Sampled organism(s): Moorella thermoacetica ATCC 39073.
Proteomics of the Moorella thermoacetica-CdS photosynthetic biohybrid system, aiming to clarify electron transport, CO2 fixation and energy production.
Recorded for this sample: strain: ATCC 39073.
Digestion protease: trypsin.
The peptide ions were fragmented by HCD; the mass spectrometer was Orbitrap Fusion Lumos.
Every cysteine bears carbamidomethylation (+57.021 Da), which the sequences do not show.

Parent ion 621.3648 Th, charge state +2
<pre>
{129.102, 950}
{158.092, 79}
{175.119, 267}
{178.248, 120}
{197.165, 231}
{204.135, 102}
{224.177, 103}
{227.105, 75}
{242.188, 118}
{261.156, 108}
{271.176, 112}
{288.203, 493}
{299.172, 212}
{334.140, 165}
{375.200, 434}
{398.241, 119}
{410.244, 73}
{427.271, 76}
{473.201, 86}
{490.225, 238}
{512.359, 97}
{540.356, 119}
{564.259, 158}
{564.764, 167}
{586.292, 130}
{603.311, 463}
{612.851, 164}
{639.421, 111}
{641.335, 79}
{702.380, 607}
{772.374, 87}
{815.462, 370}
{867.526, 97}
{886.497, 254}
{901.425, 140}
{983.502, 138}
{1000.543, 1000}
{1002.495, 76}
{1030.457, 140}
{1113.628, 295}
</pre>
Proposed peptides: {"KINAIVLDNGGK": 0.99}
Modifications: none; Formula: C54H96N16O17; Theoretical neutral mass: 1240.7139 Da; Backbone bonds with an ion: 10 of 11; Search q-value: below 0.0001; Observed mass: 1240.715 Da; Residues whose order the peaks leave open: G11-K12
Fragment assignments:
y10	1000.543
y1-H2O	129.102
y7	702.380
y6	603.311
y4	375.200
y8	815.462
y11	1113.628
y9	886.497
y5	490.225
int(INA)	299.172
prec-NH3^2	612.851
int(NAIV)	398.241
b5	540.356
b2	242.188
b6	639.421
y3	261.156
b2-H2O	224.177
y2	204.135
a5	512.359
b8	867.526
y5-NH3	473.201
b4	427.271
b4-NH3	410.244
Further peaks fit a co-eluting peptide: LPEEMTEHVR/2 at m/z 620.80, with y1 175.119, y5 641.335, y6 772.374, y7 901.425, y8 1030.457